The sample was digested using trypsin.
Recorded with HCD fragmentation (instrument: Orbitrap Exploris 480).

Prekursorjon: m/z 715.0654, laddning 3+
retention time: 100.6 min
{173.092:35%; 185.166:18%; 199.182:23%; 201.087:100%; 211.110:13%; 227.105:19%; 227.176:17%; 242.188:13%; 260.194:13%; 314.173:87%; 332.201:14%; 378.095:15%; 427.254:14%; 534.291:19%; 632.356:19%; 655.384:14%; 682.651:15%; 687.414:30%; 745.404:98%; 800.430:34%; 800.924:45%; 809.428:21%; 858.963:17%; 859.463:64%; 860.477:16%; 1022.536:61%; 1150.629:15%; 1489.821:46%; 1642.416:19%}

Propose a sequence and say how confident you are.
AELIVQPELKYGDGIQLTR, probability 99%

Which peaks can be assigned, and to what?
173.092 (a2+); 199.182 (internal LI-CO); 201.087 (b2+); 227.176 (internal LI); 242.188 (internal LK); 314.173 (b3+); 427.254 (b4+); 534.291 (internal ELKY); 632.356 (y11++); 687.414 (y6+); 745.404 (y13++); 800.430 (y14-H2O++); 800.924 (y14-NH3++); 809.428 (y14++); 858.963 (y15++); 859.463 (y8+); 1022.536 (y9+); 1150.629 (y10+); 1489.821 (y13+)

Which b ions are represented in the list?
b2, b3 and b4.

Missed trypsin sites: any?
1 found, after K10.

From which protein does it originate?
Desmoplakin (DSP, P15924), residues 85 to 103.

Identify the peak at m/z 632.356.
For m/z 632.356, the assignment is y11++: the last 11 residues (LKYGDGIQLTR), charge 2+.